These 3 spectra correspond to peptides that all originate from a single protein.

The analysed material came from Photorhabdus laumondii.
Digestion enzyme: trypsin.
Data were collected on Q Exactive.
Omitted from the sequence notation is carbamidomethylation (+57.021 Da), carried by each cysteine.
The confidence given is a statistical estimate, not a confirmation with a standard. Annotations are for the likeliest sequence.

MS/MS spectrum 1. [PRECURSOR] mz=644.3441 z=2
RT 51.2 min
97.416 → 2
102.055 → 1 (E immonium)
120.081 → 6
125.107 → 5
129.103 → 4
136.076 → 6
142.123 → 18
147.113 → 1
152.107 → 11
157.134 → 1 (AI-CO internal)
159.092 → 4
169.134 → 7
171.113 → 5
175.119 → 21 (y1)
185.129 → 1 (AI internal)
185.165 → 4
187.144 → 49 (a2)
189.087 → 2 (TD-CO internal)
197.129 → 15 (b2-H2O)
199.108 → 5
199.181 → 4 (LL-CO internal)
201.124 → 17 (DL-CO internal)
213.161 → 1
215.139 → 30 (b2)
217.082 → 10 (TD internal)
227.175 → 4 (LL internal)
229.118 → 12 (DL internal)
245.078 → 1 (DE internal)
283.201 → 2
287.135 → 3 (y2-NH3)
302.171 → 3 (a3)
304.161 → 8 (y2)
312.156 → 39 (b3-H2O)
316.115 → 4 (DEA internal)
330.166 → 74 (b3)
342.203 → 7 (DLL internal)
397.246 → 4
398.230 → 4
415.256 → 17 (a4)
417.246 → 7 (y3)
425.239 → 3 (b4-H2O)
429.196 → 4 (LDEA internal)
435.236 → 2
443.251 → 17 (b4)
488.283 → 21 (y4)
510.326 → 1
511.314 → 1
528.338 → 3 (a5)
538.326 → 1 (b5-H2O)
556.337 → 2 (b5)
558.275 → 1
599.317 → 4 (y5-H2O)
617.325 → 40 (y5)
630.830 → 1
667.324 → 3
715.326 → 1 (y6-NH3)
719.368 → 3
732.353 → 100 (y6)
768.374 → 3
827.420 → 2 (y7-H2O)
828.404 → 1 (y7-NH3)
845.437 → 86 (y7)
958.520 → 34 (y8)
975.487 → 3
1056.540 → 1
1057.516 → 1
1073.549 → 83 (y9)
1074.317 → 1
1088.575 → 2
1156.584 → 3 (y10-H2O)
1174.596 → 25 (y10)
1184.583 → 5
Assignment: LTDLLDEAIER
Certainty: 99%

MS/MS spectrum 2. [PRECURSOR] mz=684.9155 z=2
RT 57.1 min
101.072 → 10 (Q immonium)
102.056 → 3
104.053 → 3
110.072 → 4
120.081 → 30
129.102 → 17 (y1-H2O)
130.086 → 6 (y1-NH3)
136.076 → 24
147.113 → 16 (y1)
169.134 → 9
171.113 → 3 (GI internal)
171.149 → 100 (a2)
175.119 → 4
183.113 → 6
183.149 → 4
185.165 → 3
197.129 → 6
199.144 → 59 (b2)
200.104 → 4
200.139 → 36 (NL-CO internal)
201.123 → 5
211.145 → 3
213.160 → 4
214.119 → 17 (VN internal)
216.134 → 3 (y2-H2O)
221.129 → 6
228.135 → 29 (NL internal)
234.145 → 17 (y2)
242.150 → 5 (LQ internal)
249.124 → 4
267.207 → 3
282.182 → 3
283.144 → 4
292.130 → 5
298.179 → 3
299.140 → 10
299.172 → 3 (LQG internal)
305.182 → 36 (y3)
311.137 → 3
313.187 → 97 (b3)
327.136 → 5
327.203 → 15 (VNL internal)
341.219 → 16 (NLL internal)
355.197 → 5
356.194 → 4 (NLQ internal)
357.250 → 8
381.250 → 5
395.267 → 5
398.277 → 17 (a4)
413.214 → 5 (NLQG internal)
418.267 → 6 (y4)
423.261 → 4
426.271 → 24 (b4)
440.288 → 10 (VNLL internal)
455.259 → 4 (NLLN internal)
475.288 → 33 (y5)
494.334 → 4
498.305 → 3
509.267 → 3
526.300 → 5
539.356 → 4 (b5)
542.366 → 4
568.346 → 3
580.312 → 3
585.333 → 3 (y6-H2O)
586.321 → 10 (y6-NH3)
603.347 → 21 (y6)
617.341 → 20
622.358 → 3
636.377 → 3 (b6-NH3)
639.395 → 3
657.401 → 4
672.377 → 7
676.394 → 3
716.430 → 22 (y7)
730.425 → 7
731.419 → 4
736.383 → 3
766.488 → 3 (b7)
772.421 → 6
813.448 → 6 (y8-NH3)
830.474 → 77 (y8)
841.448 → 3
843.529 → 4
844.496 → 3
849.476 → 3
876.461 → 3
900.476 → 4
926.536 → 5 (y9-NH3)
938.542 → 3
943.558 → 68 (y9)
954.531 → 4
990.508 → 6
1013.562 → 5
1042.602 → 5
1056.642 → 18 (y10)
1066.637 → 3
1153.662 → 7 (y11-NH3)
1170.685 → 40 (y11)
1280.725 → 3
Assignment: VVNLLNLQGIASK
Certainty: 99%

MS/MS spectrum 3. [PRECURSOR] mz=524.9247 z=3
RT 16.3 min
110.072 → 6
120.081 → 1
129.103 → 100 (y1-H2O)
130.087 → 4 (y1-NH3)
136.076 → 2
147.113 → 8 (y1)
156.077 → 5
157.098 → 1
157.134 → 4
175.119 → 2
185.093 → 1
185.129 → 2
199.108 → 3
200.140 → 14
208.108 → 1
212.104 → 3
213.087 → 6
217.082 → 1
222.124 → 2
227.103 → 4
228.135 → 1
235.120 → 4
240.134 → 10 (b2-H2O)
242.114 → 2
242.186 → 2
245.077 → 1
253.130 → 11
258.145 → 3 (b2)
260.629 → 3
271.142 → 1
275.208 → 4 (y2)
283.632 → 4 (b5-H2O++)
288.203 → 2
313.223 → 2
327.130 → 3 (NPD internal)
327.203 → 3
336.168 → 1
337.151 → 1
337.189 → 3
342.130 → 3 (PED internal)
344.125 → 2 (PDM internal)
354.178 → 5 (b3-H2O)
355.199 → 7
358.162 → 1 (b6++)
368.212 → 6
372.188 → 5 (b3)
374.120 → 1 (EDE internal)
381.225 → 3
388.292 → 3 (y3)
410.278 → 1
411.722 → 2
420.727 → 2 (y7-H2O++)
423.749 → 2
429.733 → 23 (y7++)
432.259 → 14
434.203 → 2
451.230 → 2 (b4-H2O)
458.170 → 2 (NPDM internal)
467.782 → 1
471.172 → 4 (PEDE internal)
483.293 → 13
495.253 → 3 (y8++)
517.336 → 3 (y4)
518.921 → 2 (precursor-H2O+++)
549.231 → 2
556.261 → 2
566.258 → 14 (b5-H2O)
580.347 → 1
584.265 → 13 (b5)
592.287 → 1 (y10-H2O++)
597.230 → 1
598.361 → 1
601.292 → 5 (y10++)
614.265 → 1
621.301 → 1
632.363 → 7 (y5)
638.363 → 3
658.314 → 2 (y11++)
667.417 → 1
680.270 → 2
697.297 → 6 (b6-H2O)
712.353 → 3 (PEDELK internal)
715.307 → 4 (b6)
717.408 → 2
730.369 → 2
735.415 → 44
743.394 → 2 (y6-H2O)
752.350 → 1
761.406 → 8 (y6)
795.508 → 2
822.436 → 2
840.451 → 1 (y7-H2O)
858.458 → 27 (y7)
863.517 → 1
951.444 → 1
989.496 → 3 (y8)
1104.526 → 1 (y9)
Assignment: EKNPDMPEDELKK
Certainty: 99%

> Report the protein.
Arginine--tRNA ligase (argS, Q7N565).

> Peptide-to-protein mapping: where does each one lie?
VVNLLNLQGIASK (62-74), LTDLLDEAIER (390-400), EKNPDMPEDELKK (407-419).

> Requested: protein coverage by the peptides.
The protein has 576 residues and they cover 37 of them (6%).